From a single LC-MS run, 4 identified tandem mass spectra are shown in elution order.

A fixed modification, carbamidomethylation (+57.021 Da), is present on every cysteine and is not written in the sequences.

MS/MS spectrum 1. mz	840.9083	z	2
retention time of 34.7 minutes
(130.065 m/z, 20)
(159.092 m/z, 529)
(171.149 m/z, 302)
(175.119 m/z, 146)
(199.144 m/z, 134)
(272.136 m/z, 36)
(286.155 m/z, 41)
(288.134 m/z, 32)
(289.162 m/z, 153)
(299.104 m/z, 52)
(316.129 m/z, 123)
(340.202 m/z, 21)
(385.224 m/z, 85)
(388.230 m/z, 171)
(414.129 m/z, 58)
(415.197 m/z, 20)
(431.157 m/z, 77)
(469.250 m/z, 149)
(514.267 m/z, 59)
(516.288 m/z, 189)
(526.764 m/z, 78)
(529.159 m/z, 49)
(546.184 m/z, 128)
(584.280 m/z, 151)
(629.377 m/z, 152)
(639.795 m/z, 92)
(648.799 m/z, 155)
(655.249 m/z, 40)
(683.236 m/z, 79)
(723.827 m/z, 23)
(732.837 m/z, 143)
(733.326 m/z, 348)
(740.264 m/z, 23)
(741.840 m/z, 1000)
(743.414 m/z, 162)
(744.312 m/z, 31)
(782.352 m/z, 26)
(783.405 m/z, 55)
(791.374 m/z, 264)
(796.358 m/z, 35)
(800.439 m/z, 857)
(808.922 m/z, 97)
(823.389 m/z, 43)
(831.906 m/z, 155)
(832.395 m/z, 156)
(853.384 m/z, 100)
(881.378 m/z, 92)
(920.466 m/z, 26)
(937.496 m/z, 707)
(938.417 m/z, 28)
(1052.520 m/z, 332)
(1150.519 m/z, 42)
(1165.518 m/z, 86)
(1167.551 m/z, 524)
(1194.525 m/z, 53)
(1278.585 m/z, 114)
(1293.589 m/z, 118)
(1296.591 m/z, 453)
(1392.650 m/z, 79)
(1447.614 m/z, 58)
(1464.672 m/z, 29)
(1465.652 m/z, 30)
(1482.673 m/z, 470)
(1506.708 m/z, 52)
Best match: VVWEDDHGNLQVNR
Estimated probability: 99%
Close rivals: -
What each peak is:
(130.065 m/z, 20) [?]
(159.092 m/z, 529) [Imm-W]
(171.149 m/z, 302) [a2]
(175.119 m/z, 146) [y1]
(199.144 m/z, 134) [b2]
(272.136 m/z, 36) [y2-NH3]
(286.155 m/z, 41) [int(VW)]
(288.134 m/z, 32) [int(WE-CO)]
(289.162 m/z, 153) [y2]
(299.104 m/z, 52) [?]
(316.129 m/z, 123) [int(WE)]
(340.202 m/z, 21) [?]
(385.224 m/z, 85) [b3]
(388.230 m/z, 171) [y3]
(414.129 m/z, 58) [?]
(415.197 m/z, 20) [int(VWE)]
(431.157 m/z, 77) [int(WED)]
(469.250 m/z, 149) [y8²⁺]
(514.267 m/z, 59) [b4]
(516.288 m/z, 189) [y4]
(526.764 m/z, 78) [y9²⁺]
(529.159 m/z, 49) [?]
(546.184 m/z, 128) [int(WEDD)]
(584.280 m/z, 151) [y10²⁺]
(629.377 m/z, 152) [y5]
(639.795 m/z, 92) [y11-H2O²⁺]
(648.799 m/z, 155) [y11²⁺]
(655.249 m/z, 40) [?]
(683.236 m/z, 79) [?]
(723.827 m/z, 23) [?]
(732.837 m/z, 143) [y12-H2O²⁺]
(733.326 m/z, 348) [y12-NH3²⁺]
(740.264 m/z, 23) [?]
(741.840 m/z, 1000) [y12²⁺]
(743.414 m/z, 162) [y6]
(744.312 m/z, 31) [b6]
(782.352 m/z, 26) [?]
(783.405 m/z, 55) [y7-NH3]
(791.374 m/z, 264) [y13²⁺]
(796.358 m/z, 35) [?]
(800.439 m/z, 857) [y7]
(808.922 m/z, 97) [?]
(823.389 m/z, 43) [?]
(831.906 m/z, 155) [prec-H2O²⁺]
(832.395 m/z, 156) [prec-NH3²⁺]
(853.384 m/z, 100) [a7]
(881.378 m/z, 92) [b7]
(920.466 m/z, 26) [y8-NH3]
(937.496 m/z, 707) [y8]
(938.417 m/z, 28) [?]
(1052.520 m/z, 332) [y9]
(1150.519 m/z, 42) [y10-NH3]
(1165.518 m/z, 86) [b10]
(1167.551 m/z, 524) [y10]
(1194.525 m/z, 53) [?]
(1278.585 m/z, 114) [y11-H2O]
(1293.589 m/z, 118) [b11]
(1296.591 m/z, 453) [y11]
(1392.650 m/z, 79) [b12]
(1447.614 m/z, 58) [?]
(1464.672 m/z, 29) [y12-H2O]
(1465.652 m/z, 30) [y12-NH3]
(1482.673 m/z, 470) [y12]
(1506.708 m/z, 52) [b13]

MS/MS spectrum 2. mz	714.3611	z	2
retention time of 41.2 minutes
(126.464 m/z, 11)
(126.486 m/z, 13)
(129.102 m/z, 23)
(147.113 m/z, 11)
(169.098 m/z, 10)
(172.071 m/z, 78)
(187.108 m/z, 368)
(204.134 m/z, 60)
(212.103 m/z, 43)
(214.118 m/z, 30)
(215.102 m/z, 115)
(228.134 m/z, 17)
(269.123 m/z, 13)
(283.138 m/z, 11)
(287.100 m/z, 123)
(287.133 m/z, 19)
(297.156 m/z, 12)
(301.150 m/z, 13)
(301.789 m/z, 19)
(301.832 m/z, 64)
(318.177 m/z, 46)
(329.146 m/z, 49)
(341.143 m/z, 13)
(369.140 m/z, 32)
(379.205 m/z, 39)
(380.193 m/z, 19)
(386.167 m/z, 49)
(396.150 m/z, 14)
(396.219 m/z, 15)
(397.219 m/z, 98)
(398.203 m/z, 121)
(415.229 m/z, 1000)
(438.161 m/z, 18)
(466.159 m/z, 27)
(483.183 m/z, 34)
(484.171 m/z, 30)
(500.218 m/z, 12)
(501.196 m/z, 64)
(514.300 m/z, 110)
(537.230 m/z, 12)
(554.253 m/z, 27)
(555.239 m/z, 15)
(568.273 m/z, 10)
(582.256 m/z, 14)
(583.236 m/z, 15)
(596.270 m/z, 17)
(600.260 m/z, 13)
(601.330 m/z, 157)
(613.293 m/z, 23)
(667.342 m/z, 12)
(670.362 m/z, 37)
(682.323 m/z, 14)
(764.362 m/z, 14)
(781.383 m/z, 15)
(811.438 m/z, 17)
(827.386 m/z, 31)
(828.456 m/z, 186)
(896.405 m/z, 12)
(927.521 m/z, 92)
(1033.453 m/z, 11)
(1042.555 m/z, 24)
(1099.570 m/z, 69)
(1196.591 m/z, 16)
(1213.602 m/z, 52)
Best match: DVNGDVNLSVPNGK
Estimated probability: 99%
Close rivals: -
What each peak is:
(126.464 m/z, 11) [?]
(126.486 m/z, 13) [?]
(129.102 m/z, 23) [y1-H2O]
(147.113 m/z, 11) [y1]
(169.098 m/z, 10) [?]
(172.071 m/z, 78) [int(NG)]
(187.108 m/z, 368) [a2]
(204.134 m/z, 60) [y2]
(212.103 m/z, 43) [int(PN)]
(214.118 m/z, 30) [int(VN)]
(215.102 m/z, 115) [b2]
(228.134 m/z, 17) [int(NL)]
(269.123 m/z, 13) [int(PNG)]
(283.138 m/z, 11) [?]
(287.100 m/z, 123) [int(NGD)]
(287.133 m/z, 19) [?]
(297.156 m/z, 12) [?]
(301.150 m/z, 13) [a3]
(301.789 m/z, 19) [?]
(301.832 m/z, 64) [?]
(318.177 m/z, 46) [y3]
(329.146 m/z, 49) [b3]
(341.143 m/z, 13) [?]
(369.140 m/z, 32) [b4-NH3]
(379.205 m/z, 39) [?]
(380.193 m/z, 19) [?]
(386.167 m/z, 49) [b4]
(396.150 m/z, 14) [?]
(396.219 m/z, 15) [?]
(397.219 m/z, 98) [y4-H2O]
(398.203 m/z, 121) [y4-NH3]
(415.229 m/z, 1000) [y4]
(438.161 m/z, 18) [?]
(466.159 m/z, 27) [?]
(483.183 m/z, 34) [b5-H2O]
(484.171 m/z, 30) [b5-NH3]
(500.218 m/z, 12) [?]
(501.196 m/z, 64) [b5]
(514.300 m/z, 110) [y5]
(537.230 m/z, 12) [?]
(554.253 m/z, 27) [?]
(555.239 m/z, 15) [?]
(568.273 m/z, 10) [?]
(582.256 m/z, 14) [b6-H2O]
(583.236 m/z, 15) [b6-NH3]
(596.270 m/z, 17) [?]
(600.260 m/z, 13) [b6]
(601.330 m/z, 157) [y6]
(613.293 m/z, 23) [?]
(667.342 m/z, 12) [?]
(670.362 m/z, 37) [?]
(682.323 m/z, 14) [?]
(764.362 m/z, 14) [?]
(781.383 m/z, 15) [?]
(811.438 m/z, 17) [y8-NH3]
(827.386 m/z, 31) [b8]
(828.456 m/z, 186) [y8]
(896.405 m/z, 12) [b9-H2O]
(927.521 m/z, 92) [y9]
(1033.453 m/z, 11) [?]
(1042.555 m/z, 24) [y10]
(1099.570 m/z, 69) [y11]
(1196.591 m/z, 16) [y12-NH3]
(1213.602 m/z, 52) [?]

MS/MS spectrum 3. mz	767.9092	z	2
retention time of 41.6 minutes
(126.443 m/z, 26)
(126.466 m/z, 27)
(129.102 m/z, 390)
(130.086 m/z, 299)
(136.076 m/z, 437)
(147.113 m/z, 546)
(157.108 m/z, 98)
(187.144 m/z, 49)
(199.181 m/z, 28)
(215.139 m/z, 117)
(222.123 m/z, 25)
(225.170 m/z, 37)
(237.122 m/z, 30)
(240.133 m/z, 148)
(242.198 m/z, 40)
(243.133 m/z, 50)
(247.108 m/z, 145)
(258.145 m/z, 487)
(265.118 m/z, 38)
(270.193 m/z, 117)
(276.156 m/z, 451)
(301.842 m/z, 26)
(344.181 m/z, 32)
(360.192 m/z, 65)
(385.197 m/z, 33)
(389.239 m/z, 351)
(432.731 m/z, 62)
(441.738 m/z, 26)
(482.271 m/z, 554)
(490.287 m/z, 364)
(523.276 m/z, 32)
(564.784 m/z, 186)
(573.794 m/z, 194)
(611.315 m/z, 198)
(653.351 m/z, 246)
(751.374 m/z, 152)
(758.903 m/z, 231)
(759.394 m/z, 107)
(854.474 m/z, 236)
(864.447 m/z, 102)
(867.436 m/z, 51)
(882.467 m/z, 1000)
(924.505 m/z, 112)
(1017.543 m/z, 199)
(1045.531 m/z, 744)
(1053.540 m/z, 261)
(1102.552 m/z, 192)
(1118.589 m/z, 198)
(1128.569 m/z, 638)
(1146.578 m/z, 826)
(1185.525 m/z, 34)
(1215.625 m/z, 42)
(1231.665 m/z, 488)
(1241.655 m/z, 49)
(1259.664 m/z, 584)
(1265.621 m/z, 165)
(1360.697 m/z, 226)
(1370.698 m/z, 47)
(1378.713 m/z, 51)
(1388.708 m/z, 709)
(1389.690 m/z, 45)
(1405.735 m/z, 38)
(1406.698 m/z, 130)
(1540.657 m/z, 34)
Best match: RLPDEGTIYTLEK
Estimated probability: 99%
Close rivals: -
What each peak is:
(126.443 m/z, 26) [?]
(126.466 m/z, 27) [?]
(129.102 m/z, 390) [y1-H2O]
(130.086 m/z, 299) [y1-NH3]
(136.076 m/z, 437) [Imm-Y]
(147.113 m/z, 546) [y1]
(157.108 m/z, 98) [?]
(187.144 m/z, 49) [int(TI-CO)]
(199.181 m/z, 28) [?]
(215.139 m/z, 117) [int(TI)]
(222.123 m/z, 25) [?]
(225.170 m/z, 37) [?]
(237.122 m/z, 30) [int(YT-CO)]
(240.133 m/z, 148) [?]
(242.198 m/z, 40) [a2]
(243.133 m/z, 50) [int(LE)]
(247.108 m/z, 145) [int(YT-H2O)]
(258.145 m/z, 487) [y2-H2O]
(265.118 m/z, 38) [int(YT)]
(270.193 m/z, 117) [b2]
(276.156 m/z, 451) [y2]
(301.842 m/z, 26) [?]
(344.181 m/z, 32) [int(TLE)]
(360.192 m/z, 65) [?]
(385.197 m/z, 33) [b7²⁺]
(389.239 m/z, 351) [y3]
(432.731 m/z, 62) [b8-H2O²⁺]
(441.738 m/z, 26) [b8²⁺]
(482.271 m/z, 554) [b4]
(490.287 m/z, 364) [y4]
(523.276 m/z, 32) [?]
(564.784 m/z, 186) [b10-H2O²⁺]
(573.794 m/z, 194) [b10²⁺]
(611.315 m/z, 198) [b5]
(653.351 m/z, 246) [y5]
(751.374 m/z, 152) [b7-H2O]
(758.903 m/z, 231) [prec-H2O²⁺]
(759.394 m/z, 107) [prec-NH3²⁺]
(854.474 m/z, 236) [a8]
(864.447 m/z, 102) [?]
(867.436 m/z, 51) [?]
(882.467 m/z, 1000) [b8]
(924.505 m/z, 112) [y8]
(1017.543 m/z, 199) [a9]
(1045.531 m/z, 744) [b9]
(1053.540 m/z, 261) [y9]
(1102.552 m/z, 192) [?]
(1118.589 m/z, 198) [a10]
(1128.569 m/z, 638) [b10-H2O]
(1146.578 m/z, 826) [b10]
(1185.525 m/z, 34) [?]
(1215.625 m/z, 42) [?]
(1231.665 m/z, 488) [a11]
(1241.655 m/z, 49) [b11-H2O]
(1259.664 m/z, 584) [b11]
(1265.621 m/z, 165) [y11]
(1360.697 m/z, 226) [y12-H2O]
(1370.698 m/z, 47) [b12-H2O]
(1378.713 m/z, 51) [y12]
(1388.708 m/z, 709) [b12]
(1389.690 m/z, 45) [?]
(1405.735 m/z, 38) [?]
(1406.698 m/z, 130) [?]
(1540.657 m/z, 34) [?]

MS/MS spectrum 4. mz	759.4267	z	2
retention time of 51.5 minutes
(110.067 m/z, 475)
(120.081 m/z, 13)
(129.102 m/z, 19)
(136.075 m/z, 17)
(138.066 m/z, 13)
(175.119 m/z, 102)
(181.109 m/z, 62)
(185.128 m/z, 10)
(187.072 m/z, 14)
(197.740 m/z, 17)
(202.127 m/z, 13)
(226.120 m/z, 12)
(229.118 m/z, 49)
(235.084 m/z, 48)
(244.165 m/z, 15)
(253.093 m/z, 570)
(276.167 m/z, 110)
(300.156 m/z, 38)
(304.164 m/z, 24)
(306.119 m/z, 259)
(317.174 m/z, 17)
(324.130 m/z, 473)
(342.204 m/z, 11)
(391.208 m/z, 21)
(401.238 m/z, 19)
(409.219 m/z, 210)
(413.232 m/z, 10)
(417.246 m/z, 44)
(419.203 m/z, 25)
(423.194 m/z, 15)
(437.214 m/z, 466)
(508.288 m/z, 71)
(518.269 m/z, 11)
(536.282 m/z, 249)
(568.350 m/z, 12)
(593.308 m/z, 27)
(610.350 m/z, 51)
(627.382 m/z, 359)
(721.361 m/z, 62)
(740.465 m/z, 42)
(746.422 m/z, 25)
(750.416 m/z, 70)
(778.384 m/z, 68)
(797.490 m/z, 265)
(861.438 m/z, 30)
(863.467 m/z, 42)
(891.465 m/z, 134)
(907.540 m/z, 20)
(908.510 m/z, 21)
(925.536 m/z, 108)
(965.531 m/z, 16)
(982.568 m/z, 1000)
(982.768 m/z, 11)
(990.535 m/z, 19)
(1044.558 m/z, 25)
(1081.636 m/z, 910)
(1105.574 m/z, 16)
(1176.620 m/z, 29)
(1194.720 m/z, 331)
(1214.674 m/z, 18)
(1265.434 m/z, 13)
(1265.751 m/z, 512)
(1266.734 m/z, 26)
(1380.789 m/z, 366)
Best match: HDAIVGQGIPIIER
Estimated probability: 99%
Close rivals: -
What each peak is:
(110.067 m/z, 475) [?]
(120.081 m/z, 13) [?]
(129.102 m/z, 19) [?]
(136.075 m/z, 17) [?]
(138.066 m/z, 13) [?]
(175.119 m/z, 102) [y1]
(181.109 m/z, 62) [?]
(185.128 m/z, 10) [int(AI)]
(187.072 m/z, 14) [int(DA)]
(197.740 m/z, 17) [?]
(202.127 m/z, 13) [?]
(226.120 m/z, 12) [?]
(229.118 m/z, 49) [?]
(235.084 m/z, 48) [b2-H2O]
(244.165 m/z, 15) [?]
(253.093 m/z, 570) [b2]
(276.167 m/z, 110) [?]
(300.156 m/z, 38) [int(DAI)]
(304.164 m/z, 24) [y2]
(306.119 m/z, 259) [b3-H2O]
(317.174 m/z, 17) [?]
(324.130 m/z, 473) [b3]
(342.204 m/z, 11) [?]
(391.208 m/z, 21) [?]
(401.238 m/z, 19) [?]
(409.219 m/z, 210) [a4]
(413.232 m/z, 10) [?]
(417.246 m/z, 44) [y3]
(419.203 m/z, 25) [b4-H2O]
(423.194 m/z, 15) [?]
(437.214 m/z, 466) [b4]
(508.288 m/z, 71) [a5]
(518.269 m/z, 11) [b5-H2O]
(536.282 m/z, 249) [b5]
(568.350 m/z, 12) [?]
(593.308 m/z, 27) [b6]
(610.350 m/z, 51) [y5-NH3]
(627.382 m/z, 359) [y5]
(721.361 m/z, 62) [b7]
(740.465 m/z, 42) [y6]
(746.422 m/z, 25) [?]
(750.416 m/z, 70) [prec-H2O²⁺]
(778.384 m/z, 68) [b8]
(797.490 m/z, 265) [y7]
(861.438 m/z, 30) [?]
(863.467 m/z, 42) [a9]
(891.465 m/z, 134) [b9]
(907.540 m/z, 20) [y8-H2O]
(908.510 m/z, 21) [?]
(925.536 m/z, 108) [?]
(965.531 m/z, 16) [?]
(982.568 m/z, 1000) [y9]
(982.768 m/z, 11) [?]
(990.535 m/z, 19) [?]
(1044.558 m/z, 25) [?]
(1081.636 m/z, 910) [y10]
(1105.574 m/z, 16) [?]
(1176.620 m/z, 29) [?]
(1194.720 m/z, 331) [y11]
(1214.674 m/z, 18) [?]
(1265.434 m/z, 13) [?]
(1265.751 m/z, 512) [y12]
(1266.734 m/z, 26) [?]
(1380.789 m/z, 366) [y13]

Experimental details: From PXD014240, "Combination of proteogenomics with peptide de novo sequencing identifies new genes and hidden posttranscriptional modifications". This one is from Sordaria macrospora. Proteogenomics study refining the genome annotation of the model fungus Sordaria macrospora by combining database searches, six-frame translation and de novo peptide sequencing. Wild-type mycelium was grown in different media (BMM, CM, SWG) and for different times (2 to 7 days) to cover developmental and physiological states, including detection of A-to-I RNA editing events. Conditions of this sample: strain: R19027 (wild type); genotype: wild type; genome: PRJNA391581; material: mycelium; time: 7 days; medium: BMM liquid medium; method: trypsin digestion, pH 8. The digest was prepared with trypsin.